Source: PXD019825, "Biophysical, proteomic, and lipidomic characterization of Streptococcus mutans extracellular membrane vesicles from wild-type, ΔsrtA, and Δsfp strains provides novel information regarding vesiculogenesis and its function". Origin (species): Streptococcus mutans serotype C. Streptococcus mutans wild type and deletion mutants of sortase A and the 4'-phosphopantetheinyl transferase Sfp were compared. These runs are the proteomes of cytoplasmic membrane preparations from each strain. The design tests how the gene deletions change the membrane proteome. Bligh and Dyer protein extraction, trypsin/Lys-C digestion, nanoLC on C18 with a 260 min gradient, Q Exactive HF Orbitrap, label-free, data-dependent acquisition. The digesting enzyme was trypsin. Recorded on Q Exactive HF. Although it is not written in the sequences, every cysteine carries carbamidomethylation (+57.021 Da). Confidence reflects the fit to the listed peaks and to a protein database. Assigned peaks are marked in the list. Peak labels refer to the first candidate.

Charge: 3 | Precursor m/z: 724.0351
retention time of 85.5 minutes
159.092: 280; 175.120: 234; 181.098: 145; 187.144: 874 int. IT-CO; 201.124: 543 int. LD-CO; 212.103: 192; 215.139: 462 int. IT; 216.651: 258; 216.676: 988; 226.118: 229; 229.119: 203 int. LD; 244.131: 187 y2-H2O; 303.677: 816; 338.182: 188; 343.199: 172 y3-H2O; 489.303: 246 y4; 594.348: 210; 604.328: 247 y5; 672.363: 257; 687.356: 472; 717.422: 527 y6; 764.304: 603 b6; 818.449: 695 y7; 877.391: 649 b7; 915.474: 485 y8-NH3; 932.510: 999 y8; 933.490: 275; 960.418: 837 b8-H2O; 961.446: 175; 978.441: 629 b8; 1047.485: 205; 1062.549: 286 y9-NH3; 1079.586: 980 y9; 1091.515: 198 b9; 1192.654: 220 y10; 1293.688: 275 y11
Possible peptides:
- FDKEDEITIFNTLDKVDK: 99%
Modifications: none
Formula: C97H152N22O34
Error: -0.3 ppm
Intensity explained: 68%
Bond coverage: 9 of 17
Organism: Streptococcus mutans
Neutral mass: 2169.083 Da
Order taken from the database: F1-E6, K15-K18